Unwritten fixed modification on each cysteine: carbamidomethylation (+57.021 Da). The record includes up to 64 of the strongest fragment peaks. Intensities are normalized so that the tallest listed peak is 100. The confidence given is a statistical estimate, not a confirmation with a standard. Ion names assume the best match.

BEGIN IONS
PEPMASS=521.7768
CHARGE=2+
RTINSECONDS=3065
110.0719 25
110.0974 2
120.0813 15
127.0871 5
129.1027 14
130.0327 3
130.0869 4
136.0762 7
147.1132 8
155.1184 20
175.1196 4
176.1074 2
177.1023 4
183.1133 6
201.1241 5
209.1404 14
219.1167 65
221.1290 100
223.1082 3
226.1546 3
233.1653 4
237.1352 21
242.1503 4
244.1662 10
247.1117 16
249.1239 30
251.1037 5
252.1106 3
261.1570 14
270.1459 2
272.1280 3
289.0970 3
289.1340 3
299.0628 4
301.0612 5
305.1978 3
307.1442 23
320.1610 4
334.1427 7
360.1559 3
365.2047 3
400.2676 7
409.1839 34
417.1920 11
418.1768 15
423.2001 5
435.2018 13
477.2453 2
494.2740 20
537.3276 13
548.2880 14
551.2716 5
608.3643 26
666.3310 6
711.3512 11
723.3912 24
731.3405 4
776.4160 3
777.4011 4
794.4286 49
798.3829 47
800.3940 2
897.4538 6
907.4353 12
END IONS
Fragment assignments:
y1 +K: 147.1132
y2 +P: 244.1662
y3 +R: 400.2676
y4 +H: 537.3276
y5 +A: 608.3643
y6 +D: 723.3912
y7 +A: 794.4286
b2 +TF: 249.1239
b3 +A: 320.1610
y1-H2O: 129.1027
y1-NH3: 130.0869
y2-H2O: 226.1546
y7-H2O: 776.4160
y7-NH3: 777.4011
a2: 221.1290
internal FAD: 334.1427
internal AHR: 365.2047
imm H: 110.0719
imm F: 120.0813
Assignment: TFADAHRPK
Posterior probability: 99%
Mods: none | Chemical formula: C46H71N15O13 | Mass error: +3.3 ppm | Share of listed intensity explained: 43% | Bond coverage: 7 of 8 | Species: Homo sapiens | Observed mass: 1041.539 Da

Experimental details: Species sampled: Homo sapiens. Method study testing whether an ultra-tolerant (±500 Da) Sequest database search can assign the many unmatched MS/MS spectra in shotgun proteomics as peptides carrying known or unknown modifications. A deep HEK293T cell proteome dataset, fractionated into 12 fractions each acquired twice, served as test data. Conditions of this sample: strain: HEK293T; material: cells; method: Q Exactive, data-dependent MS/MS. The fragments were produced by HCD.